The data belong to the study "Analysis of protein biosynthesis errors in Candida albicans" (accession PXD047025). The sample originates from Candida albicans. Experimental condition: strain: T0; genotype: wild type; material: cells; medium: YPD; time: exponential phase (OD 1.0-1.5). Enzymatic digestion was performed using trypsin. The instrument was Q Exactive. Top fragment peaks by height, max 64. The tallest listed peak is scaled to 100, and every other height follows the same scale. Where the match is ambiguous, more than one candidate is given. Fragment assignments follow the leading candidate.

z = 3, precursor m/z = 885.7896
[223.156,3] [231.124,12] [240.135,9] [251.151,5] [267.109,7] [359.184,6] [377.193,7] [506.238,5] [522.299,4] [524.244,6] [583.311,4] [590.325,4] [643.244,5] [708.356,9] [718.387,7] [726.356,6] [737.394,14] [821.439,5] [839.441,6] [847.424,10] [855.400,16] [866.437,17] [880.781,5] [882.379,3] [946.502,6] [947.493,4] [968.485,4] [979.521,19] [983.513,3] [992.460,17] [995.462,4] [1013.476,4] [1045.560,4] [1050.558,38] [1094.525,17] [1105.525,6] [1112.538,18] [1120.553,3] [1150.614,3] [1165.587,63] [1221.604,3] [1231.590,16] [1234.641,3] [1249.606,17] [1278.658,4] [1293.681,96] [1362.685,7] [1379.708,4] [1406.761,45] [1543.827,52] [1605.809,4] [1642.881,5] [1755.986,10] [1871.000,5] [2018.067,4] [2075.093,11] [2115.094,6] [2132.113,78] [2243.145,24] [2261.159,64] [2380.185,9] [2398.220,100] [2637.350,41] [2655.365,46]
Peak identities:
y21: 2398.22
y11: 1293.68
y19: 2132.11
y20: 2261.16
y10: 1165.59
y13: 1543.83
p: 2655.37
y12: 1406.76
y9: 1050.56
y20-H2O: 2243.15
y8: 979.52
b10: 1112.54
y7: 866.44
b11: 1249.61
b10-H2O: 1094.53
b11-H2O: 1231.59
y6: 737.39
y18: 2075.09
y15: 1755.99
b2-H2O: 240.14
b21: 2380.19
internal-HE: 267.11
b3-H2O: 377.19
b12: 1362.69
b4: 524.24
y19-NH3: 2115.09
internal-HI: 251.15
y14: 1642.88
y16: 1871.00
b4-H2O: 506.24
y17: 2018.07
y4: 522.30
b9-H2O: 995.46
b14: 1605.81
b9: 1013.48
internal-HI-CO: 223.16
a11: 1221.60
b8-H2O: 882.38
Best hit: EKHEGGFDLVHIKDALENTFVTR (very strong)
Modifications: none; Molecular formula: C118H183N33O37; Theoretical neutral mass: 2654.3453 Da; Backbone bonds with an ion: 18 of 22